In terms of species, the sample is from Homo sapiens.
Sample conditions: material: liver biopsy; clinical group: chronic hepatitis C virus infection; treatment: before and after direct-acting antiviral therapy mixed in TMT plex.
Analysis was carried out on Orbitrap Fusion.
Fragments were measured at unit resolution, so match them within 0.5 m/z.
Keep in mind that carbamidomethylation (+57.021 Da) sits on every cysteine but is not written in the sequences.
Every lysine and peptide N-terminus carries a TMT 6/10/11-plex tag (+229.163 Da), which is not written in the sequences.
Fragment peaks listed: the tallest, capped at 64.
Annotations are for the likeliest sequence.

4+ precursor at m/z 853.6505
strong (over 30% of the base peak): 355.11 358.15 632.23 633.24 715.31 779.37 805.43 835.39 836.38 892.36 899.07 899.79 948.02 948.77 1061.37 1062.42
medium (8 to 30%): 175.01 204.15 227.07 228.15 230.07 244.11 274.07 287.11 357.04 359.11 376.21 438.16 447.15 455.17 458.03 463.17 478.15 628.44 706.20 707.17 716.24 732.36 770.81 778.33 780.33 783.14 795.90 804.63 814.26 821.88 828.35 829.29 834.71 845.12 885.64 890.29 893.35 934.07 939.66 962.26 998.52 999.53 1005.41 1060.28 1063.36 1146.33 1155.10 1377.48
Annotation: [(175.01, "y1"), (228.15, "y2-H2O or b3++"), (287.11, "b1"), (358.15, "b2"), (359.11, "b2 isotope"), (447.15, "y5"), (455.17, "b3"), (632.23, "y8"), (633.24, "y8 isotope"), (706.20, "b6"), (715.31, "y22+++"), (770.81, "y23+++ or b15-H3PO4++"), (779.37, "y9"), (780.33, "y9 isotope"), (835.39, "b7"), (836.38, "b7 isotope"), (892.36, "y10"), (899.07, "b17-H3PO4++"), (948.02, "b17++"), (1005.41, "y11"), (1061.37, "b19++"), (1062.42, "y12"), (1063.36, "y12 isotope"), (1155.10, "b22-H3PO4++")]
Ranked matches:
1. GAPPPGEPGLS[+79.9663]HSGSEQPEQTGLLM[+15.9949]GGASGGAR (40%)
2. GAPPPGEPGLSHSGS[+79.9663]EQPEQTGLLM[+15.9949]GGASGGAR (35%)
3. GAPPPGEPGLSHS[+79.9663]GSEQPEQTGLLM[+15.9949]GGASGGAR (25%)
Localization is not certain.
From protein: Basal cell adhesion molecule (BCAM, P50895)
Location: 586-618
Organism: Homo sapiens
Neutral mass: 3410.573 Da